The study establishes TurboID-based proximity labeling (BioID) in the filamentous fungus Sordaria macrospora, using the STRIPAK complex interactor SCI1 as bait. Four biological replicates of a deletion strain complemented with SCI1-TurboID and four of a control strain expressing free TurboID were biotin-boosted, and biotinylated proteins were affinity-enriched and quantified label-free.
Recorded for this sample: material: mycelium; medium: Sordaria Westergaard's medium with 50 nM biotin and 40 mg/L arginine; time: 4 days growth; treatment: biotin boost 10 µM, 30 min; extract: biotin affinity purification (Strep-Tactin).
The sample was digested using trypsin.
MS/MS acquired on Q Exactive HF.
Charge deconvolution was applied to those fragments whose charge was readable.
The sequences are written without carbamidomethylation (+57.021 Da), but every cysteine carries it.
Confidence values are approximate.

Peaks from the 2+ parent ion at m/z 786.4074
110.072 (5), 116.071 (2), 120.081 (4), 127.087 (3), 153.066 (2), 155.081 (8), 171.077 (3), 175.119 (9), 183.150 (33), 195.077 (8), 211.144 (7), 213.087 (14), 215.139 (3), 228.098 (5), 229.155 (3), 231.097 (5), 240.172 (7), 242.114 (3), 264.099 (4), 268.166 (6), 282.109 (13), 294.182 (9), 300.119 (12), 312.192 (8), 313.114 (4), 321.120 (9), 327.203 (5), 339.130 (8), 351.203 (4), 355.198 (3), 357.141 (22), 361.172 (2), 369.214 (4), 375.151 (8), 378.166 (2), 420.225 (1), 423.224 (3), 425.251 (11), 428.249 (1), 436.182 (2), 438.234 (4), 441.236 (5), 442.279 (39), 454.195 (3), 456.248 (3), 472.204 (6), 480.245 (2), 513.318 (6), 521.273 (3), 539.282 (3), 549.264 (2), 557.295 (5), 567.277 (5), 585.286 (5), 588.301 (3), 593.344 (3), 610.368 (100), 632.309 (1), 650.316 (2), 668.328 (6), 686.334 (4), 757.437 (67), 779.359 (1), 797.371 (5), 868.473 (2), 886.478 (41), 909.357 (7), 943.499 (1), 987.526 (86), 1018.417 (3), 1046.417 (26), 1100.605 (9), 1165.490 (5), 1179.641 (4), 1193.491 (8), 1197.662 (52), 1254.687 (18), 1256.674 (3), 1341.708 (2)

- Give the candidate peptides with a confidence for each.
  [Acetyl]-STSGPITEFPAPGLR - 99%

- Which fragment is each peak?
  immonium F (120.081), internal GP-CO (127.087), internal GP (155.081), y1 (175.119), internal PI-CO (183.150), internal PI (211.144), b2-H2O (213.087), internal IT (215.139), b2 (231.097), internal SGP (242.114), internal GPI (268.166), internal PIT-H2O (294.182), b3-H2O (300.119), internal PIT (312.192), internal SGPI (355.198), b4-H2O (357.141), internal GPIT (369.214), b4 (375.151), internal TEF (378.166), y4-NH3 (425.251), internal PITE (441.236), y4 (442.279), b5-H2O (454.195), b5 (472.204), y5 (513.318), a6 (557.295), b6-H2O (567.277), b6 (585.286), internal PITEF (588.301), y6-NH3 (593.344), y6 (610.368), b7-H2O (668.328), b7 (686.334), y7 (757.437), b8-H2O (797.371), y8-H2O (868.473), y8 (886.478), y9 (987.526), y10 (1100.605), y11-H2O (1179.641), y11 (1197.662), y12 (1254.687), y13 (1341.708)

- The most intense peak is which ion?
  That peak, m/z 610.368, is y6: the last 6 residues (PAPGLR), charge 1+.

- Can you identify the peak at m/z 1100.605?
  The peak at m/z 1100.605 is assigned to y10, which represents the last 10 residues (ITEFPAPGLR), charge 1+.

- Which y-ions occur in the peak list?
  y1, y4, y5, y6, y7, y8, y9, y10, y11, y12 and y13.

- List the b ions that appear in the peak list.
  b2, b4, b5, b6 and b7.